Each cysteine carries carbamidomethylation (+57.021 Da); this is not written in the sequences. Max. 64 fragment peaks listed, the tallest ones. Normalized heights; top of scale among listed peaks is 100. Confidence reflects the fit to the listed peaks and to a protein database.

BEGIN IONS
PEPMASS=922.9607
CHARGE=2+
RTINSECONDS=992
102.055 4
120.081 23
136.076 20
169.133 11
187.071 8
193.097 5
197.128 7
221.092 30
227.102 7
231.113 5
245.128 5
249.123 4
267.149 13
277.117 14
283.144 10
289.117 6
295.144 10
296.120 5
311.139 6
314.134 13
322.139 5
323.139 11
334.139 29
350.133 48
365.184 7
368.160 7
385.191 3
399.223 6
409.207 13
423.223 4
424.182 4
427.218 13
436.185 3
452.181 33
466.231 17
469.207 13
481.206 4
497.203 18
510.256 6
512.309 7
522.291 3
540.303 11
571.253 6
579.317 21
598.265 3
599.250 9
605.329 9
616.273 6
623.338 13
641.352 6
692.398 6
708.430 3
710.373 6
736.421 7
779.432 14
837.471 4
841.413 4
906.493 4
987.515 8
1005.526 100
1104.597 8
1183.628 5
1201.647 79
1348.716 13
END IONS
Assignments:
y3+ +SMK: 365.184
y4+ +T: 466.231
y5+ +L: 579.317
y6+ +I: 692.398
y7+ +S: 779.432
y9+ +PE: 1005.526
y10+ +V: 1104.597
y11+ +P: 1201.647
y12+ +F: 1348.716
b2+ +YG: 221.092
b3+ +E: 350.133
b4+ +F: 497.203
y9-H2O+: 987.515
y11-H2O+: 1183.628
a2+: 193.097
a3+: 322.139
a4+: 469.207
int. PV-CO: 169.133
int. GE: 187.071
int. PV: 197.128
int. PE: 227.102
int. FP: 245.128
int. EF-CO: 249.123
int. FF-CO: 267.149
int. EF: 277.117
int. FF: 295.144
int. PES: 314.134
int. GEF: 334.139
int. PVPE: 423.223
int. EFF: 424.182
int. PESI: 427.218
int. GEFF: 481.206
int. PVPES: 510.256
int. PESIL: 540.303
int. PVPESI: 623.338
int. PESILT: 641.352
imm E: 102.055
imm F: 120.081
imm Y: 136.076
Candidates:
  YGEFFPVPESILTSMK [near certain, 99%]
Precursor mass error: +0.1 ppm
Explained intensity: 78%
Neutral mass: 1843.907 Da

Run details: The study provides deep proteomes of cell line models used in SARS-CoV-2 research (Calu-3, Caco-2, ACE2-transfected A549, Vero E6) and follows proteome changes upon SARS-CoV-2 infection of Vero E6 cells. It also builds spectral libraries for DIA and PRM assays of viral proteins. The sample: material: cells. Protease for the digest: trypsin. The instrument used was Orbitrap Fusion Lumos.